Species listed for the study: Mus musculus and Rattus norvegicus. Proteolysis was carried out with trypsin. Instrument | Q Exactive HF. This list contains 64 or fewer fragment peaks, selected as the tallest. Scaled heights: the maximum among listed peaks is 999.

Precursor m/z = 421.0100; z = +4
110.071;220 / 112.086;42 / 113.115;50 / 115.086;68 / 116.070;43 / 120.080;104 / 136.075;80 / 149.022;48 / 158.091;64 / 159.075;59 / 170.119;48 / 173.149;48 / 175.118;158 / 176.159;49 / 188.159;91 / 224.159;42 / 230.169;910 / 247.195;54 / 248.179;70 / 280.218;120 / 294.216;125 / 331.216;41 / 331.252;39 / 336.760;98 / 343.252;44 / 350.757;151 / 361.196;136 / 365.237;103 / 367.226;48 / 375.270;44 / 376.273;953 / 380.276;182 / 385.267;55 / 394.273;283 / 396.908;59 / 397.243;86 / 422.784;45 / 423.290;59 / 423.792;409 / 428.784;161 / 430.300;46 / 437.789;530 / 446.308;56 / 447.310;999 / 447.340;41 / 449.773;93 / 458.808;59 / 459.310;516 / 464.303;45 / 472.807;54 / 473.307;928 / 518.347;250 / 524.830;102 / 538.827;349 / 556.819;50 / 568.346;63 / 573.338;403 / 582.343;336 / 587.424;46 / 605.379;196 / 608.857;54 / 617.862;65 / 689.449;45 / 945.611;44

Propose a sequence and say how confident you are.
1. (tmt)-K(tmt)LSSAMSAAK(tmt) - 99%

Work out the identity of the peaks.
{"int. SA": 159.08, "y2^2": 224.16, "intact tag": 230.17, "b1^2": 294.22, "b2^2": 350.76, "y1": 376.27, "b3-H2O^2": 385.27, "b3^2": 394.27, "b4-H2O^2": 428.78, "b4^2": 437.79, "y2": 447.31, "b5-H2O^2": 464.30, "b5^2": 473.31, "y3": 518.35, "b6^2": 538.83, "b7-H2O^2": 573.34, "b7^2": 582.34, "b1": 587.42, "y4": 605.38, "b8-H2O^2": 608.86, "b8^2": 617.86, "b5": 945.61}

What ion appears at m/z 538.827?
The ion observed at m/z 538.827 is b6^2. It represents the first 6 residues (KLSSAM), charge 2+.

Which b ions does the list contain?
b1, b2, b3, b4, b5, b6, b7 and b8.

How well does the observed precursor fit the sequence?
Error in ppm: -6.2 (calculated m/z 421.0126).

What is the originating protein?
Malate dehydrogenase, cytoplasmic (Mdh1, P14152, Mus musculus), residues 239 to 248; the same sequence is also encoded elsewhere (other genes: 1).